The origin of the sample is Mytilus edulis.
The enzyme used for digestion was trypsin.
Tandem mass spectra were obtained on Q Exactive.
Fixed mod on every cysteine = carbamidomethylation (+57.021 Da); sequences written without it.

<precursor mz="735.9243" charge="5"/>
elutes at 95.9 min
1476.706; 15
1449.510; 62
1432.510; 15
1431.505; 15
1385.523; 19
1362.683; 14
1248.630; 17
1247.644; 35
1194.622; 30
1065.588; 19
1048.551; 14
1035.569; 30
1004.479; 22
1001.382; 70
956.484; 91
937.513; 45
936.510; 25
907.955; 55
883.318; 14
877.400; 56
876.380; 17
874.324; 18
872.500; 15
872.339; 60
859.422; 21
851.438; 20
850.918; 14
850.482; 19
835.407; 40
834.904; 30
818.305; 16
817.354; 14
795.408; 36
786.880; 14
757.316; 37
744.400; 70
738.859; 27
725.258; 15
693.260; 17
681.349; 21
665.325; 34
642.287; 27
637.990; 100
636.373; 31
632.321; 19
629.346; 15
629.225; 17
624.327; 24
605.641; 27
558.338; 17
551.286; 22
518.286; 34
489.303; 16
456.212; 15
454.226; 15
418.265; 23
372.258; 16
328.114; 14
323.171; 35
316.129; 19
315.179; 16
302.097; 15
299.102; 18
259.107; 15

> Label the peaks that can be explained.
372.258 y3, 558.338 y4, 744.400 y6, 872.500 y7, 1035.569 y8, 518.286 y8^2+, 1247.644 y10, 624.327 y10^2+, 681.349 y11^2+, 1476.706 y12, 738.859 y12^2+, 795.408 y13^2+, 859.422 y14^2+, 907.955 y15^2+, 605.641 y15^3+, 956.484 y16^2+, 637.990 y16^3+, 456.212 b4, 642.287 b5, 757.316 b6, 872.339 b7, 1001.382 b8, 1449.510 b12, 725.258 b12^2+, 818.305 b13^2+, 786.880 y13-17^2+, 850.918 y14-17^2+, 323.171 b3-18, 1431.505 b12-18, 1432.510 b12-17, 302.097 int(DGE), 315.179 int(WK), 316.129 int(EW), 328.114 int(PDD), 454.226 int(PQID), 551.286 int(PPQID), 665.325 int(PPQIDN)

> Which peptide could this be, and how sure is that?
#1 KPDDWDDEM[Oxidation]DGEWEPPQIDNPDYKGEWKPK [99%]

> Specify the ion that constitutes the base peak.
That's y16^3+ at m/z 637.990, in other words the last 16 residues (PPQIDNPDYKGEWKPK), charge 3+.

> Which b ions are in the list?
b4, b5, b6, b7, b8, b12 and b13.

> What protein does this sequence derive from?
Calreticulin (MEDL_18512, A0A8S3R7D4), residues 249 to 278.